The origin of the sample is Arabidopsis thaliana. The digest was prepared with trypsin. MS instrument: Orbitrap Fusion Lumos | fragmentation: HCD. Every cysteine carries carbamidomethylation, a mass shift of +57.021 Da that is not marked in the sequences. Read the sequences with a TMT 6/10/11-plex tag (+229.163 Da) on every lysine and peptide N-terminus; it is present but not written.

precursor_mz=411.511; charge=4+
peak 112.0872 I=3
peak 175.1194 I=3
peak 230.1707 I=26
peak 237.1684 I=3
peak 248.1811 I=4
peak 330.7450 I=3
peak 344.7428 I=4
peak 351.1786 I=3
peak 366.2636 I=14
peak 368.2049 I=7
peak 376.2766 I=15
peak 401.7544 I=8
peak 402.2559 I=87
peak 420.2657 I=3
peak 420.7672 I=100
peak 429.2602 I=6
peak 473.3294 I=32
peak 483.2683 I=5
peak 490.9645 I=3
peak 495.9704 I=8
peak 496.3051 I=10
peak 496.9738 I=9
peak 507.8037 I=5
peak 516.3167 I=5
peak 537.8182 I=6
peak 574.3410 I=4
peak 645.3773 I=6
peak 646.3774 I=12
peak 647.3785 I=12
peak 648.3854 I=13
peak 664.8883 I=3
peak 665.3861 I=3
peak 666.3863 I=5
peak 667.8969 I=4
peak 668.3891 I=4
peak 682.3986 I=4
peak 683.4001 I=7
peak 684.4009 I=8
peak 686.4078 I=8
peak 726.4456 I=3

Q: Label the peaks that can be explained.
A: 420.7672 y5++; 402.2559 b3++; 473.3294 y2; 230.1707 tag ion; 376.2766 y1; 368.2049 int(PNR); 507.8037 b5++; 344.7428 b2++; 112.0872 Imm-R-NH3; 726.4456 y4-NH3; 237.1684 y2++

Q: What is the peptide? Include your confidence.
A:
* TKDPNRPK | 99%

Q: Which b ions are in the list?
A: b2, b3 and b5.

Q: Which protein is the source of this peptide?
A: High mobility group B protein 5 (HMGB5, O49597), residues 28 to 35 (not unique: other genes encoding it, 1).

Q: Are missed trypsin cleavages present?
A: After K2; 1 in total.